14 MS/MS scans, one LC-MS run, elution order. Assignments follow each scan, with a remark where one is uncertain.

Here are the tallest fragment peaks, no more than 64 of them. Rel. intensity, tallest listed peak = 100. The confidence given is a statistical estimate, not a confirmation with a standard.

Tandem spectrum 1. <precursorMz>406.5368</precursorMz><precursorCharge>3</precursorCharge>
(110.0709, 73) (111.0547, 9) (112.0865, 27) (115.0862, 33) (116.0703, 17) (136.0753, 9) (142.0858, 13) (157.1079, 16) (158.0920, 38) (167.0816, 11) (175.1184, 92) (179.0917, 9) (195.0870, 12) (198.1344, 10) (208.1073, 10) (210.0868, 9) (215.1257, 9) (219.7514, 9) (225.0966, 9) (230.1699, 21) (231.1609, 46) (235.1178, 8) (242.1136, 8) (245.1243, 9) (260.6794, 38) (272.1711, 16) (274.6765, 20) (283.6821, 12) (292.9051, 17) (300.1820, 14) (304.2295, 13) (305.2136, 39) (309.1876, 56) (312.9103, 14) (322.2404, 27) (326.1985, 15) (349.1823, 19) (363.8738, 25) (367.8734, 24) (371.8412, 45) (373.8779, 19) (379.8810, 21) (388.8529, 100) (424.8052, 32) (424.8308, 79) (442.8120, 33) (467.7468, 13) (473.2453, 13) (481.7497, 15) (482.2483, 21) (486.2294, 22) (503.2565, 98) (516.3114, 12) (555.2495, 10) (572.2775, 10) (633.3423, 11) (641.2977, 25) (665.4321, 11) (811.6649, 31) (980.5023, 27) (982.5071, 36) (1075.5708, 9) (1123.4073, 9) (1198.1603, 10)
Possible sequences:
1. (tmtpro)-RSS(ph)PGSSR (probable)
Precursor error: -0.0 ppm
Order taken from the database: P4-G5
Peaks accounted for: 112.0865: imm(R-NH3); 157.1079: y1-H2O; 158.0920: y1-NH3; 175.1184: y1; 231.1609: b1++; 242.1136: int PGS; 245.1243: y2-NH3; 274.6765: b2++; 305.2136: cleaved tag; 309.1876: b3-H3PO4++; 349.1823: y3; 373.8779: prec-H3PO4+++; 486.2294: y5-NH3; 503.2565: y5; 572.2775: y6-H3PO4

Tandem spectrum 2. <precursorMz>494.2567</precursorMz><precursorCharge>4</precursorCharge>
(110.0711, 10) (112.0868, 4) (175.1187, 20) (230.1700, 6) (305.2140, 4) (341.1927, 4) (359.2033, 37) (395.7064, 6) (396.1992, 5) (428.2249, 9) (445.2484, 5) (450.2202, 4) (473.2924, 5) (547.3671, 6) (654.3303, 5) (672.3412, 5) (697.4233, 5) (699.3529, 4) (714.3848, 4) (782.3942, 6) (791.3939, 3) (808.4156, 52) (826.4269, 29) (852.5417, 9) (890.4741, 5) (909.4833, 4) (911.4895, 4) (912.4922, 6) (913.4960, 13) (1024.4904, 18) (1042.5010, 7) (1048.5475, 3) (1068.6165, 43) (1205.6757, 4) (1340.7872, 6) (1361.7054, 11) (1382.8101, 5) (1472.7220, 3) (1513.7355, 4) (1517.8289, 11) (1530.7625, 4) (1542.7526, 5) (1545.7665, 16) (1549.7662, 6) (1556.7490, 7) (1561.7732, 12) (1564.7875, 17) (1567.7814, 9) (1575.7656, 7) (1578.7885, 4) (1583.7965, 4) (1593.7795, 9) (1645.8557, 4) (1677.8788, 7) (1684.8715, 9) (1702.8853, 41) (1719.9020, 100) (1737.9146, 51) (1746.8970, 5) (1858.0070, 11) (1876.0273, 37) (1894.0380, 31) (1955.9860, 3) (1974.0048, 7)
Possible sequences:
1. (tmtpro)-K(tmtpro)DTDHSRS(ph)PSR (favoured)
2. (tmtpro)-K(tmtpro)DTDHSRSPS(ph)R (outside chance)
3. (tmtpro)-K(tmtpro)DT(ph)DHSRSPSR (outside chance)
Positional isomers that this scan does not fully resolve.
From protein: Serine/arginine-rich splicing factor 4 (Srsf4, Q8VE97)
Peaks accounted for under the best match: 110.0711: imm(H); 112.0868: imm(R-NH3); 175.1187: y1; 305.2140: cleaved tag; 341.1927: y3-H2O; 359.2033: y3; 428.2249: y4-H3PO4; 852.5417: b2; 1024.4904: y9-H3PO4; 1068.6165: b4; 1205.6757: b5; 1517.8289: b8-H3PO4; 1974.0048: prec

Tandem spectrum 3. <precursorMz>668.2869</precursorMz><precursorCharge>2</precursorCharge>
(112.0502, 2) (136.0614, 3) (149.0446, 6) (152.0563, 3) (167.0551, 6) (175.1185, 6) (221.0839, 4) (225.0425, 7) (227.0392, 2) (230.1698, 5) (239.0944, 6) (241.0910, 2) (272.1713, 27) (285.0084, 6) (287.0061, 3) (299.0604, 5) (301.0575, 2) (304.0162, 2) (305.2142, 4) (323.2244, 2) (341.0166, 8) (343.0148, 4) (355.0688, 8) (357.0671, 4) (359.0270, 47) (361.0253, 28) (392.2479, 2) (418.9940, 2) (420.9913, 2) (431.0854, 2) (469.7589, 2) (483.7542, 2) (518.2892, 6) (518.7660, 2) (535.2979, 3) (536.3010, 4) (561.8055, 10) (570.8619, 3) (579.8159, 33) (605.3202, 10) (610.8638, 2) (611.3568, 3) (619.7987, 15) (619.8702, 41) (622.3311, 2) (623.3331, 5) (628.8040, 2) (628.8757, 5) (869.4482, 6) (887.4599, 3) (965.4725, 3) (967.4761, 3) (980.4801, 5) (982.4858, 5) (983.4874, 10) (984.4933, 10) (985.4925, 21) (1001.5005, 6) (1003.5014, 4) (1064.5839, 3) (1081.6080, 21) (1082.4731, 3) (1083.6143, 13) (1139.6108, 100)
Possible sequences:
1. (tmtpro)-SGSS(ph)PPS(ph)PR (uncertain)
2. (tmtpro)-SGS(ph)SPPS(ph)PR (outside chance)
Positional isomers that this scan does not fully resolve.
From protein: Syntabulin (Sybu, Q8BHS8)
Peaks accounted for under the best match: 175.1185: y1; 272.1713: y2; 305.2142: cleaved tag; 392.2479: b1; 518.2892: b3-H2O; 535.2979: y5-H3PO4; 536.3010: b3; 605.3202: b4-H3PO4

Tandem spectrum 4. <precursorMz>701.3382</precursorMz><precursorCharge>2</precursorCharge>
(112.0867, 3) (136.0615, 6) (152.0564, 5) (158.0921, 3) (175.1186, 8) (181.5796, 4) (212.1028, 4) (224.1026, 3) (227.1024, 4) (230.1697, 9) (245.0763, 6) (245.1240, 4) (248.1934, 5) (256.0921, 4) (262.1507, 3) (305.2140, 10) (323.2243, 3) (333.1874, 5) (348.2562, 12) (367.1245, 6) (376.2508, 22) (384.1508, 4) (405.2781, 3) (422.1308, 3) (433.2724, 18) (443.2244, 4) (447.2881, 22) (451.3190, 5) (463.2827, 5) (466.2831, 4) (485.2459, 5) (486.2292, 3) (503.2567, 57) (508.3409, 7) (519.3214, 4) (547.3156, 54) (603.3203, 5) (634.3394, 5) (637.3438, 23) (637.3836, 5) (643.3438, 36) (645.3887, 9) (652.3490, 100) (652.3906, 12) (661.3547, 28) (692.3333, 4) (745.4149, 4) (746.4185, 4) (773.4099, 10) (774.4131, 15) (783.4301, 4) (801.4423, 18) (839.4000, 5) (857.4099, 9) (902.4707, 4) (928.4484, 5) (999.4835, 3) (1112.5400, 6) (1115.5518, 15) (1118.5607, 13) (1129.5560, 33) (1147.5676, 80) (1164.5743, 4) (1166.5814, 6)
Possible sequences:
1. (tmtpro)-AAPTSS(ph)PGSSR (probable)
2. (tmtpro)-AAPTS(ph)SPGSSR (outside chance)
Positional isomers that this scan does not fully resolve.
Precursor error: -0.2 ppm
From protein: DNA mismatch repair protein Mlh1 (Mlh1, Q9JK91)
Order taken from the database: P3-T4, S5-S6, P7-S9
Peaks accounted for under the best match: 112.0867: imm(R-NH3); 158.0921: y1-NH3; 175.1186: y1; 245.1240: y2-NH3; 262.1507: y2; 305.2140: cleaved tag; 348.2562: a1; 376.2508: b1; 447.2881: b2; 485.2459: y5-H2O; 486.2292: y5-NH3; 503.2567: y5; 645.3887: b4; 652.3490: prec-H3PO4++; 692.3333: prec-H2O++; 801.4423: b6-H3PO4; 857.4099: y9-H3PO4; 928.4484: y10-H3PO4

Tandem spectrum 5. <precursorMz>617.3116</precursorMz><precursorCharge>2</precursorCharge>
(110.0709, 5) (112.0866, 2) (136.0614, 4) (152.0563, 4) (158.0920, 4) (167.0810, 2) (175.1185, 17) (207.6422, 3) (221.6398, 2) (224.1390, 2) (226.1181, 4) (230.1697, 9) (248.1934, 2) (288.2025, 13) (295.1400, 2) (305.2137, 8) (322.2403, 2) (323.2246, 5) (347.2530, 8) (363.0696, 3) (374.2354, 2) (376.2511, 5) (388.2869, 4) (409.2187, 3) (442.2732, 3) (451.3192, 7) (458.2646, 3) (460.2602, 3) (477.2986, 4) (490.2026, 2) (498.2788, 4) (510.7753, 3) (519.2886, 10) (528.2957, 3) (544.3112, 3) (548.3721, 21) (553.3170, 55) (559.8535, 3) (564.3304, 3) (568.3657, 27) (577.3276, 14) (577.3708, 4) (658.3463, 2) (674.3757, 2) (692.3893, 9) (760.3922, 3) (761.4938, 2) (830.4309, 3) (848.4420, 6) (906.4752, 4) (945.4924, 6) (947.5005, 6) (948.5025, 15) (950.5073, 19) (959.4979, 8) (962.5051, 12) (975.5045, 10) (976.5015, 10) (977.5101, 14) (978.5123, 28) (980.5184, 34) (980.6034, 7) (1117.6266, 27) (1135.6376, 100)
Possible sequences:
1. (tmtpro)-ATSQSS(ph)IR (favoured)
2. (tmtpro)-ATSQS(ph)SIR (outside chance)
Positional isomers that this scan does not fully resolve.
From protein: Thioredoxin-related transmembrane protein 1 (Tmx1, Q8VBT0)
Peaks accounted for under the best match: 112.0866: imm(R-NH3); 158.0920: y1-NH3; 175.1185: y1; 288.2025: y2; 305.2137: cleaved tag; 376.2511: b1; 477.2986: b2; 564.3304: b3; 674.3757: b4-H2O; 692.3893: b4; 760.3922: y7-H3PO4; 848.4420: b6-H3PO4

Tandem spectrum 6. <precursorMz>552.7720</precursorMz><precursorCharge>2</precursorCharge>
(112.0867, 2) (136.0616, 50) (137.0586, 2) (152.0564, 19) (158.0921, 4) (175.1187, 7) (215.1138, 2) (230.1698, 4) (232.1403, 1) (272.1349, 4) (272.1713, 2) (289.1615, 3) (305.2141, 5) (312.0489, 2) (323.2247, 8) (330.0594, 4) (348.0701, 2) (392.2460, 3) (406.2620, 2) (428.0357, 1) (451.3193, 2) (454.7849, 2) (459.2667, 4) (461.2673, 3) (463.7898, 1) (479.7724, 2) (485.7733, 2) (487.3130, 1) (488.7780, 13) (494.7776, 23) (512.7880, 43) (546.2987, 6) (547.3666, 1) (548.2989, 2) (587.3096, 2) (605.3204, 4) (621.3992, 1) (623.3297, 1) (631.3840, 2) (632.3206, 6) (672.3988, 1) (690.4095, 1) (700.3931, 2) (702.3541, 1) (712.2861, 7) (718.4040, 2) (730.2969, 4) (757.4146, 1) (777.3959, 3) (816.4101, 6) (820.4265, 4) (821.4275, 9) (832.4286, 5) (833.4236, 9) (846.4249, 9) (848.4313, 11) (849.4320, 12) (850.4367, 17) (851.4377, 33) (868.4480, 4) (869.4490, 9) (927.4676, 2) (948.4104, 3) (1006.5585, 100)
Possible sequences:
1. (tmtpro)-SS(ph)SGLGGR (favoured)
2. (tmtpro)-S(ph)SSGLGGR (outside chance)
Positional isomers that this scan does not fully resolve.
From protein: RNA-binding motif protein, X chromosome (Rbmx, Q9WV02)
Peaks accounted for under the best match: 112.0867: imm(R-NH3); 158.0921: y1-NH3; 175.1187: y1; 215.1138: y2-NH3; 232.1403: y2; 272.1349: y3-NH3; 289.1615: y3; 305.2141: cleaved tag; 392.2460: b1; 459.2667: y5; 461.2673: b2-H3PO4; 546.2987: y6; 548.2989: b3-H3PO4; 605.3204: b4-H3PO4; 718.4040: b5-H3PO4

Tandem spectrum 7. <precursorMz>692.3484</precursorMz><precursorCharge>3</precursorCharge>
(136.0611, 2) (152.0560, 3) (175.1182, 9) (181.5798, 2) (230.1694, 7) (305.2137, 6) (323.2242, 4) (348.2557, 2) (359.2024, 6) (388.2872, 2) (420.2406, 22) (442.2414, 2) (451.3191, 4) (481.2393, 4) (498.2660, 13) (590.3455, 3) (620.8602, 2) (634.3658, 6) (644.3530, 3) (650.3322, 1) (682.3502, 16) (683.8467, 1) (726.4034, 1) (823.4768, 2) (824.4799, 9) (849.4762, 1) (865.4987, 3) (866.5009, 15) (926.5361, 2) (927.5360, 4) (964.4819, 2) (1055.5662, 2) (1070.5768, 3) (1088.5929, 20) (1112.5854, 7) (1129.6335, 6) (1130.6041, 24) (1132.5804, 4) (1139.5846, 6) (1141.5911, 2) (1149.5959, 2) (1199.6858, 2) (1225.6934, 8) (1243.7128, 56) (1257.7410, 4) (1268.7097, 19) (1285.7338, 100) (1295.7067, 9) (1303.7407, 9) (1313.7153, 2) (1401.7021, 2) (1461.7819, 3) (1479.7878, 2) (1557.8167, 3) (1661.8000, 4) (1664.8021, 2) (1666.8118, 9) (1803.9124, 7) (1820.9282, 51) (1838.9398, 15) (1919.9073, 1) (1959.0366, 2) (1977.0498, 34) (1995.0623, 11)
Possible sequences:
1. (tmtpro)-DTESGK(tmtpro)S(ph)PSPPER (favoured)
2. (tmtpro)-DTESGK(tmtpro)SPS(ph)PPER (outside chance)
Positional isomers that this scan does not fully resolve.
From protein: Chromosome alignment-maintaining phosphoprotein 1 (Champ1, Q8K327)
Peaks accounted for under the best match: 175.1182: y1; 305.2137: cleaved tag; 420.2406: b1; 481.2393: y4-NH3; 498.2660: y4; 650.3322: b3; 682.3502: y6; 1295.7067: b7-H3PO4; 1479.7878: b9-H3PO4; 1557.8167: y12-H3PO4

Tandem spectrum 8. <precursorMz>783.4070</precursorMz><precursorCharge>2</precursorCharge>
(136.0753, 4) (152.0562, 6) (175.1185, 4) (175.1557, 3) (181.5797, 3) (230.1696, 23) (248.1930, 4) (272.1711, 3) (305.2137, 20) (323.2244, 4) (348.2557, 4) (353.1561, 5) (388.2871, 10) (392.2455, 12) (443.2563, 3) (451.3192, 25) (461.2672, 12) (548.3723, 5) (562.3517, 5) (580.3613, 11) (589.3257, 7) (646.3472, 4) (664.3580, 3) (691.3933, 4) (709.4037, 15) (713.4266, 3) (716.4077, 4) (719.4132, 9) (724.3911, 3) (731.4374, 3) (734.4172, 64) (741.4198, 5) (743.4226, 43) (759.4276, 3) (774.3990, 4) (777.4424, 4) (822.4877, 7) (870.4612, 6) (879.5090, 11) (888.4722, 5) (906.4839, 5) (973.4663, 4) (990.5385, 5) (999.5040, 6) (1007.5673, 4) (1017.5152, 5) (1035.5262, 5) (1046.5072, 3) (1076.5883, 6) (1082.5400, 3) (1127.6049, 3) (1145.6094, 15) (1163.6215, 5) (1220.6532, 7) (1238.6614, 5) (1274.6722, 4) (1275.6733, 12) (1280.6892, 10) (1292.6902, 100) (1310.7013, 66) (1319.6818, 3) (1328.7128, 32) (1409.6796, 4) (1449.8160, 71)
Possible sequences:
1. (tmtpro)-SS(ph)QGLEEK(tmtpro) (secure)
Precursor error: -0.0 ppm
From protein: MKIAA0670 protein (Acin1, Q80TU6)
Order taken from the database: none
Peaks accounted for: 305.2137: cleaved tag; 392.2455: b1; 451.3192: y1; 461.2672: b2-H3PO4; 562.3517: y2-H2O; 580.3613: y2; 589.3257: b3-H3PO4; 646.3472: b4-H3PO4; 691.3933: y3-H2O; 709.4037: y3; 734.4172: prec-H3PO4++; 759.4276: b5-H3PO4; 774.3990: prec-H2O++; 822.4877: y4; 879.5090: y5; 888.4722: b6-H3PO4; 990.5385: y6-NH3; 1007.5673: y6; 1017.5152: b7-H3PO4; 1076.5883: y7-H3PO4

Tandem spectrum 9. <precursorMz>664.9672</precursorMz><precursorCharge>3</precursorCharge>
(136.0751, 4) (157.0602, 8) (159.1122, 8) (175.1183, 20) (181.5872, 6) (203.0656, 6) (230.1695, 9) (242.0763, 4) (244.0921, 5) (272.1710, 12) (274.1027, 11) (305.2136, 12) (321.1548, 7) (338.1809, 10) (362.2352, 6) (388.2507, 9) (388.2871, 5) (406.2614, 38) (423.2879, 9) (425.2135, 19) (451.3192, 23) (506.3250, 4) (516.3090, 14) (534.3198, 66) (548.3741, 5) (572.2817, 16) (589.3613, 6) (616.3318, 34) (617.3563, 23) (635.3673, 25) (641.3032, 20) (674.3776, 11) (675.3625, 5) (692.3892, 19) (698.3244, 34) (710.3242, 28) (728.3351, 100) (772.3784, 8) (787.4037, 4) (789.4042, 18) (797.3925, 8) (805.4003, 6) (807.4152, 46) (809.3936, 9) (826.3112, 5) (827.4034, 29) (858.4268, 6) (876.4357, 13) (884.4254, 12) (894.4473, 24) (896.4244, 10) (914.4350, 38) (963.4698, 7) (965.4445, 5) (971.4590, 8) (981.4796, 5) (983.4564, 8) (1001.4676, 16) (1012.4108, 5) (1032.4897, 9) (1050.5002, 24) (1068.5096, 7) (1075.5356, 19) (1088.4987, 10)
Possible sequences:
1. (tmtpro)-TQTGDSSSVSS(ph)FSYR (favoured)
2. (tmtpro)-TQTGDSSSVS(ph)SFSYR (outside chance)
Positional isomers that this scan does not fully resolve.
From protein: GRIP1-associated protein 1 (Gripap1, Q8VD04)
Peaks accounted for under the best match: 136.0751: imm(Y); 175.1183: y1; 203.0656: int DS; 274.1027: int TGD; 305.2136: cleaved tag; 321.1548: y2-NH3; 338.1809: y2; 406.2614: b1; 425.2135: y3; 506.3250: a2; 516.3090: b2-H2O; 534.3198: b2; 572.2817: y4; 617.3563: b3-H2O; 635.3673: b3; 641.3032: y5-H3PO4; 674.3776: b4-H2O; 675.3625: b4-NH3; 692.3892: b4; 728.3351: y6-H3PO4; 789.4042: b5-H2O; 807.4152: b5; 826.3112: y6; 827.4034: y7-H3PO4; 876.4357: b6-H2O; 894.4473: b6; 914.4350: y8-H3PO4; 963.4698: b7-H2O; 981.4796: b7; 1001.4676: y9-H3PO4; 1012.4108: y8; 1050.5002: b8-H2O; 1068.5096: b8; 1088.4987: y10-H3PO4

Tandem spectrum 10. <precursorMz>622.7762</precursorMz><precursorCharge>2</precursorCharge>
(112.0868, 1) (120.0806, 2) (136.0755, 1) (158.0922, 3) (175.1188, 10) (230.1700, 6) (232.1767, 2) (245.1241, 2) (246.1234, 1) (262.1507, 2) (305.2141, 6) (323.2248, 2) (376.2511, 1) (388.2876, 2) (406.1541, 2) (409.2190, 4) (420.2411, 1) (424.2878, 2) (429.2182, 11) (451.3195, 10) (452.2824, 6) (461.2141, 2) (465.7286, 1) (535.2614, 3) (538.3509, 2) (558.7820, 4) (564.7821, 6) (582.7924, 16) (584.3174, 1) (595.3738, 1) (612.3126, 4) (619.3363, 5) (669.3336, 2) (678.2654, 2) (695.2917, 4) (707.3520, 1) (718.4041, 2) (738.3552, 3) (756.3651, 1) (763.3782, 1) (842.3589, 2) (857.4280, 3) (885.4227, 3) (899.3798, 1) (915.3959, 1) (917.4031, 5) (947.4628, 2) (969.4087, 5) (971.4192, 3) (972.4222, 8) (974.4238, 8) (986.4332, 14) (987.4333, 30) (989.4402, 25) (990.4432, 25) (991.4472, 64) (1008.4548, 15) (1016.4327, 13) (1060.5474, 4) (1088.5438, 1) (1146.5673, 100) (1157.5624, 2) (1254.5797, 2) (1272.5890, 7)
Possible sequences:
1. (tmtpro)-FC(cam)GS(ph)FSR (probable)
Precursor error: -0.2 ppm
From protein: Scavenger receptor class F member 2 (Scarf2, P59222)
Order taken from the database: none
Peaks accounted for: 112.0868: imm(R-NH3); 120.0806: imm(F); 158.0922: y1-NH3; 175.1188: y1; 245.1241: y2-NH3; 262.1507: y2; 305.2141: cleaved tag; 409.2190: y3; 424.2878: a1; 452.2824: b1; 535.2614: y5-H3PO4; 584.3174: a2; 612.3126: b2; 669.3336: b3; 695.2917: y6-H3PO4; 738.3552: b4-H3PO4; 885.4227: b5-H3PO4

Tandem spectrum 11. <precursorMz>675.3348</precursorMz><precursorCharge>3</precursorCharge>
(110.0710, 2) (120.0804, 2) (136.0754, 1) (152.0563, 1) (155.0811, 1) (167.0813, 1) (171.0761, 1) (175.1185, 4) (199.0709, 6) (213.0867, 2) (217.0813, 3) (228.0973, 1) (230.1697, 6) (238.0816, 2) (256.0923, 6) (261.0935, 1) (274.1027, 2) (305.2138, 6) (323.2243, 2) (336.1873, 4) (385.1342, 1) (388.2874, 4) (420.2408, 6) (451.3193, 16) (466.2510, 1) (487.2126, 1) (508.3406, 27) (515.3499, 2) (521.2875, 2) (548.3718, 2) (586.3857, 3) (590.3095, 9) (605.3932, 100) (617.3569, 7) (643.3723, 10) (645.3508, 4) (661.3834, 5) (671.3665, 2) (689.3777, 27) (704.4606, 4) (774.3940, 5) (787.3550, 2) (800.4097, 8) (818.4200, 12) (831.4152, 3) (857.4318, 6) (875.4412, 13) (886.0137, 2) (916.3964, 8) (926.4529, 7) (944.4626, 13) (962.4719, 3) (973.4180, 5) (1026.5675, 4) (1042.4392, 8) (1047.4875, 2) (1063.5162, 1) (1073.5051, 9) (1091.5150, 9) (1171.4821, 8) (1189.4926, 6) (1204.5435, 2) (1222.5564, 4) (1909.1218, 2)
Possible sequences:
1. (tmtpro)-DTS(ph)VEGSEMVPGK(tmtpro) (secure)
Precursor error: -0.2 ppm
From protein: Regulator of chromosome condensation (Rcc1, Q8VE37)
Order taken from the database: S3-V4, S7-E8
Peaks accounted for: 155.0811: int PG; 199.0709: int SE-H2O; 217.0813: int SE; 256.0923: int EGS-H2O; 274.1027: int EGS; 305.2138: cleaved tag; 420.2408: b1; 451.3193: y1; 508.3406: y2; 521.2875: b2; 590.3095: b3-H3PO4; 605.3932: y3; 689.3777: b4-H3PO4; 704.4606: y4; 787.3550: b4; 818.4200: b5-H3PO4; 875.4412: b6-H3PO4; 916.3964: b5; 962.4719: b7-H3PO4; 973.4180: b6; 1042.4392: b7-H2O; 1091.5150: b8-H3PO4; 1171.4821: b8-H2O; 1189.4926: b8; 1222.5564: b9-H3PO4

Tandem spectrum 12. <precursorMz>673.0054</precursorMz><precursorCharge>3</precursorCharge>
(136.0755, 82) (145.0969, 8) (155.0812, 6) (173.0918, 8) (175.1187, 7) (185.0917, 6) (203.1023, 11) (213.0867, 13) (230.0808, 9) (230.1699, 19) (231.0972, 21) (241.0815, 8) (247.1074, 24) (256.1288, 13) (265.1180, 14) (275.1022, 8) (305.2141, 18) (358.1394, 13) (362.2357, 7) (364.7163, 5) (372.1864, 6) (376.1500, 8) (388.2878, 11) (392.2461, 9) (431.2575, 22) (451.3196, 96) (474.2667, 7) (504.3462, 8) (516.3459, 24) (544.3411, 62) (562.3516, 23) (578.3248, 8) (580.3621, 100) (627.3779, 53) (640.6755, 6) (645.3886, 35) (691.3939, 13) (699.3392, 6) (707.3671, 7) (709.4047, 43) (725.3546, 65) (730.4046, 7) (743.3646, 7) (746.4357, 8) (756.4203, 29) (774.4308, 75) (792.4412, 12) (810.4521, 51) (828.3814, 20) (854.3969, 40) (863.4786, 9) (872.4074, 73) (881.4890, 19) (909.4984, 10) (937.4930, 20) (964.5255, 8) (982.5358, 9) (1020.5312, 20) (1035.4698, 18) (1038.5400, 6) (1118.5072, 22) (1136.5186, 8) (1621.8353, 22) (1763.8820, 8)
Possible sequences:
1. (tmtpro)-GS(ph)ITEYTATEEK(tmtpro) (secure)
Precursor error: -0.3 ppm
From protein: BCL2/adenovirus E1B 19 kDa protein-interacting protein 2 (Bnip2, O54940)
Order taken from the database: S2-T4
Peaks accounted for: 136.0755: imm(Y); 145.0969: int TA-CO; 155.0812: int TA-H2O; 173.0918: int TA; 203.1023: int TE-CO; 213.0867: int TE-H2O; 231.0972: int TE; 247.1074: int YT-H2O; 265.1180: int YT; 305.2141: cleaved tag; 362.2357: b1; 431.2575: b2-H3PO4; 451.3196: y1; 544.3411: b3-H3PO4; 562.3516: y2-H2O; 580.3621: y2; 645.3886: b4-H3PO4; 691.3939: y3-H2O; 709.4047: y3; 725.3546: b4-H2O; 743.3646: b4; 774.4308: b5-H3PO4; 792.4412: y4-H2O; 810.4521: y4; 854.3969: b5-H2O; 863.4786: y5-H2O; 872.4074: b5; 881.4890: y5; 937.4930: b6-H3PO4; 964.5255: y6-H2O; 982.5358: y6; 1035.4698: b6; 1038.5400: b7-H3PO4; 1118.5072: b7-H2O; 1136.5186: b7

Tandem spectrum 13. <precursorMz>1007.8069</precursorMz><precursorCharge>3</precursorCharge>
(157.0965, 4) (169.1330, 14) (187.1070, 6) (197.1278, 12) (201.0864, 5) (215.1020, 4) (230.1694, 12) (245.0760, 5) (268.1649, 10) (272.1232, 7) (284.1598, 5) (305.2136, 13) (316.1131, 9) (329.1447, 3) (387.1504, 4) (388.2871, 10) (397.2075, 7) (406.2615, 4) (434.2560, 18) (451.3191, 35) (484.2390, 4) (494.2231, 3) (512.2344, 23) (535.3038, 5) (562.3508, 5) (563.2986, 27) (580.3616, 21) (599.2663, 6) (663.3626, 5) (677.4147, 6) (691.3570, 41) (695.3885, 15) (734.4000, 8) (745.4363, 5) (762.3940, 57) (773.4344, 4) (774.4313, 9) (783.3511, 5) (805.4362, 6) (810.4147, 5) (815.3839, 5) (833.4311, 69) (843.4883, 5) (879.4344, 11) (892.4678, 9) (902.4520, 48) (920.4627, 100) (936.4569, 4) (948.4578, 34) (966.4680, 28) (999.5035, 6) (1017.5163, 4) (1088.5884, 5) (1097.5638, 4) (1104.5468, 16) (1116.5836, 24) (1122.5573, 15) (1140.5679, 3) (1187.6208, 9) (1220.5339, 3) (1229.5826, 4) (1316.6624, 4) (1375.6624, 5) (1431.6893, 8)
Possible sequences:
1. (tmtpro)-EEQAASPVAEDVGDVGVSS(ph)DDEK(tmtpro) (probable)
2. (tmtpro)-EEQAASPVAEDVGDVGVS(ph)SDDEK(tmtpro) (outside chance)
Positional isomers that this scan does not fully resolve.
Precursor error: -0.3 ppm
From protein: Phosphatidate phosphatase LPIN2 (Lpin2, Q99PI5)
Order taken from the database: V12-V15, G16-S19
Peaks accounted for under the best match: 157.0965: int VG; 169.1330: int PV-CO; 187.1070: int VS; 197.1278: int PV; 201.0864: int AE; 215.1020: int DV; 245.0760: int ED; 268.1649: int PVA; 272.1232: int DVG; 284.1598: int SPV; 305.2136: cleaved tag; 316.1131: int AED; 329.1447: int EQA; 387.1504: int DVGD; 397.2075: int PVAE; 406.2615: a1; 434.2560: b1; 451.3191: y1; 512.2344: int PVAED; 535.3038: a2; 562.3508: y2-H2O; 563.2986: b2; 580.3616: y2; 663.3626: a3; 691.3570: b3; 695.3885: y3; 734.4000: a4; 762.3940: b4; 805.4362: a5; 810.4147: y4; 833.4311: b5; 879.4344: y5-H3PO4; 892.4678: a6; 902.4520: b6-H2O; 920.4627: b6; 966.4680: y6-H3PO4; 999.5035: b7-H2O; 1017.5163: b7; 1088.5884: a8; 1116.5836: b8; 1122.5573: y8-H3PO4; 1187.6208: b9; 1220.5339: y8; 1316.6624: b10; 1431.6893: b11

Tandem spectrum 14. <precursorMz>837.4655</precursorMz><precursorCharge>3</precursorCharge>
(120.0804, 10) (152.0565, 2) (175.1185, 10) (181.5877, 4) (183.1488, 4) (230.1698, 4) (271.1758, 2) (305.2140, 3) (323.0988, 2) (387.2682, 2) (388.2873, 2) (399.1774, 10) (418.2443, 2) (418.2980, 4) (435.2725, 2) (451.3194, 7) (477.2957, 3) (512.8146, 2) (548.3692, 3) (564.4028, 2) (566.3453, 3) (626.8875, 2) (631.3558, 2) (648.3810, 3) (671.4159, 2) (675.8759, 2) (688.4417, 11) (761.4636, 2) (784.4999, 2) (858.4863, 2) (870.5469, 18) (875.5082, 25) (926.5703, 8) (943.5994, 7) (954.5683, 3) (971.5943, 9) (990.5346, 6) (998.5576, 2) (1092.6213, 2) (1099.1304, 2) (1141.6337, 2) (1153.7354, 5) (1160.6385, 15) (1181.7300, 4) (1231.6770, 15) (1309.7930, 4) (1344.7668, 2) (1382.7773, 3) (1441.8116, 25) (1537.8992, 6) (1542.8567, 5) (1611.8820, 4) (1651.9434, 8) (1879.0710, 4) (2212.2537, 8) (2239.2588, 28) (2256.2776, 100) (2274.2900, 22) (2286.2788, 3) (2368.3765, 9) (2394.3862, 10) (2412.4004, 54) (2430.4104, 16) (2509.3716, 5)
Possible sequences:
1. (tmtpro)-INRLS(ph)TPIAGLDNINVFLR (favoured)
2. (tmtpro)-INRLST(ph)PIAGLDNINVFLR (outside chance)
Positional isomers that this scan does not fully resolve.
From protein: LIM domain only 7 (Lmo7, A0AAQ4VMW3)
Peaks accounted for under the best match: 120.0804: imm(F); 175.1185: y1; 271.1758: y2-NH3; 305.2140: cleaved tag; 418.2443: y3-NH3; 418.2980: b1; 435.2725: y3; 626.8875: b9-H3PO4++; 631.3558: y5-NH3; 648.3810: y5; 671.4159: b3-NH3; 675.8759: b9++; 688.4417: b3; 761.4636: y6; 784.4999: b4-NH3; 858.4863: y7-NH3; 870.5469: b5-H3PO4; 875.5082: y7; 971.5943: b6-H3PO4; 990.5346: y8; 1160.6385: y10; 1181.7300: b8-H3PO4; 1231.6770: y11; 1309.7930: b10-H3PO4; 1344.7668: y12; 1441.8116: y13; 1537.8992: b12-H3PO4; 1542.8567: y14; 1611.8820: y15-H3PO4; 1651.9434: b13-H3PO4; 1879.0710: b15-H3PO4

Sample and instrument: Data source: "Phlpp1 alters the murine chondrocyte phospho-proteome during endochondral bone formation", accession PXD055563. Sample source (organism): Mus musculus. Experimental condition: material: chondrocytes; extract: phosphopeptide enriched (Fe-NTA); fraction: 12. Enzyme: trypsin. Recorded on Orbitrap Fusion Lumos.